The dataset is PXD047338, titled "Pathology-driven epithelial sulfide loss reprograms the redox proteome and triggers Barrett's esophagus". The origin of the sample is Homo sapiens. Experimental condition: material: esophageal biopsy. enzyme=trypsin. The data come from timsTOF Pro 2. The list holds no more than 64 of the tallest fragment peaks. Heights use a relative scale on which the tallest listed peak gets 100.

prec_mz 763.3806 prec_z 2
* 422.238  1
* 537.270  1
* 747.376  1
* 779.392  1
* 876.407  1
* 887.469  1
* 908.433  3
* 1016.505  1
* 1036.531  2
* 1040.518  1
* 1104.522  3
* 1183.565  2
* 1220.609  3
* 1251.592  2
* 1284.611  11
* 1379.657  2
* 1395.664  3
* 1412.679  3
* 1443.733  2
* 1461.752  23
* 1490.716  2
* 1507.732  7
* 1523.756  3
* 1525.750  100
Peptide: LQTM(+15.99)KEELDFQK
Confidence: near certain
Elemental formula: C66H108N16O23S; Theoretical neutral mass: 1524.7494 Da; Error: -1.8 ppm; Cleavages seen: 11 of 11; Organism: Homo sapiens; Observed mass: 1524.747 Da; Residues whose order the peaks leave open: none
Marked peaks: 422.238 (y3+) | 537.270 (y4+) | 747.376 (b6+) | 779.392 (y6+) | 876.407 (b7+) | 908.433 (y7+) | 1036.531 (y8+) | 1040.518 (b9-CH4SO+) | 1104.522 (b9+) | 1183.565 (y9+) | 1220.609 (y10-CH4SO+) | 1251.592 (b10+) | 1284.611 (y10+) | 1379.657 (b11+) | 1412.679 (y11+) | 1525.750 (p+)